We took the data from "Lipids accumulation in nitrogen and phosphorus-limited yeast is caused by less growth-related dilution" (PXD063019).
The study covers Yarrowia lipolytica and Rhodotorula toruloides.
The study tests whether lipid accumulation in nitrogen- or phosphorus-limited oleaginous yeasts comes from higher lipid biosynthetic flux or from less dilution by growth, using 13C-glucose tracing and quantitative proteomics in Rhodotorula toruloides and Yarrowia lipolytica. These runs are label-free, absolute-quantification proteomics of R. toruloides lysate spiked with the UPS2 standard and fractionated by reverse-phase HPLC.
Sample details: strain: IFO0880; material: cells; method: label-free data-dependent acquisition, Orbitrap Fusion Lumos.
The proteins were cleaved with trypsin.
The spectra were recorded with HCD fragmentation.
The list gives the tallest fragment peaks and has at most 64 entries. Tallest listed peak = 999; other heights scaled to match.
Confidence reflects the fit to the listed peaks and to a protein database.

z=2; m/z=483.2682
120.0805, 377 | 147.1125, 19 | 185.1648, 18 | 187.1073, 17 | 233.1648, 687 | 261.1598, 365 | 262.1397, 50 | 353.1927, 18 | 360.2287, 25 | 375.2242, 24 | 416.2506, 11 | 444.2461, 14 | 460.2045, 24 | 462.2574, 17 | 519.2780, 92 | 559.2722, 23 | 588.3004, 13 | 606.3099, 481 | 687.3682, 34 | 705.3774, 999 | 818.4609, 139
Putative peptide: FLVSGSLDK
Assignment confidence: 99%
Modifications: none | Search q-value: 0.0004 | Measured neutral mass: 964.522 Da
Annotation:
120.0805, 377 (imm F) | 147.1125, 19 (y1) | 185.1648, 18 (unassigned) | 187.1073, 17 (int VS) | 233.1648, 687 (a2) | 261.1598, 365 (b2) | 262.1397, 50 (y2) | 353.1927, 18 (y7++) | 360.2287, 25 (b3) | 375.2242, 24 (y3) | 416.2506, 11 (unassigned) | 444.2461, 14 (y4-H2O) | 460.2045, 24 (unassigned) | 462.2574, 17 (y4) | 519.2780, 92 (y5) | 559.2722, 23 (unassigned) | 588.3004, 13 (y6-H2O) | 606.3099, 481 (y6) | 687.3682, 34 (y7-H2O) | 705.3774, 999 (y7) | 818.4609, 139 (y8)